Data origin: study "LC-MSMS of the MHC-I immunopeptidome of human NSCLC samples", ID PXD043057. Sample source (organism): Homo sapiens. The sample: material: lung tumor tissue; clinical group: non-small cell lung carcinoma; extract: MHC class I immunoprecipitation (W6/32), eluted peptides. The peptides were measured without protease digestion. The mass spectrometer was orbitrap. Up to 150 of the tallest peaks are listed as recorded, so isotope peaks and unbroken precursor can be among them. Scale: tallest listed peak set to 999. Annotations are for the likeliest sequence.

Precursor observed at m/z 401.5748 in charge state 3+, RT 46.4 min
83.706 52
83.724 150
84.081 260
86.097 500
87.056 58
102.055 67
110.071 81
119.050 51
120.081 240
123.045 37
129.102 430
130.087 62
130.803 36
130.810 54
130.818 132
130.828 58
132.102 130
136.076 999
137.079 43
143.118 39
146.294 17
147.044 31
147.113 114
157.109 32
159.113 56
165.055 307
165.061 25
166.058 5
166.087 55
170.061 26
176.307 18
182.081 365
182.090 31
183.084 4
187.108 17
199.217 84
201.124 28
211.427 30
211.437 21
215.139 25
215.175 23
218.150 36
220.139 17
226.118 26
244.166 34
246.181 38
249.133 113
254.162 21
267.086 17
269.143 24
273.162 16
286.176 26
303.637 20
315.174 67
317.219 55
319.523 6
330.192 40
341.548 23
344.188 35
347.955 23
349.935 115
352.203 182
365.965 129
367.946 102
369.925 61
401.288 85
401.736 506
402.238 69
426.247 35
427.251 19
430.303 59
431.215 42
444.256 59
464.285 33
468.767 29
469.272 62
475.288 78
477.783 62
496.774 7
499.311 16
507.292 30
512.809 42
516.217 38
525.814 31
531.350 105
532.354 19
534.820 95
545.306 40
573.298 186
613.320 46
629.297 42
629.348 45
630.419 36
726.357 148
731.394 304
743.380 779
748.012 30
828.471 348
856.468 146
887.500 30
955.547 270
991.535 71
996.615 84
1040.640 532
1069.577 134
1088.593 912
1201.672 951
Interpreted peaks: 147.113: y1, 246.181: y2, 317.219: y3, 159.113: y3^2, 430.303: y4, 531.350: y5, 630.419: y6, 444.256: b4, 573.298: b5, 129.102: y1-H2O, 130.087: y1-NH3, 120.081: b2-NH3^2, 426.247: b4-H2O, 545.306: a5, 84.081: imm. K-NH3, 86.097: imm. L/I, 102.055: imm. E, 427.251: b4-H2O isotope, 532.354: y5 isotope
Sequence: RVSTEVTLAVK
Estimated probability: 90%
Modifications: none | Calculated mass: 1201.7030 Da | Precursor mass error: -0.4 ppm | Bond coverage: 7 of 10 | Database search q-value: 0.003 | Protein match: Phosphatidylinositol-3-phosphatase SAC1 (SACM1L, Q9NTJ5) | Taxon: Homo sapiens | Precursor neutral mass: 1201.703 Da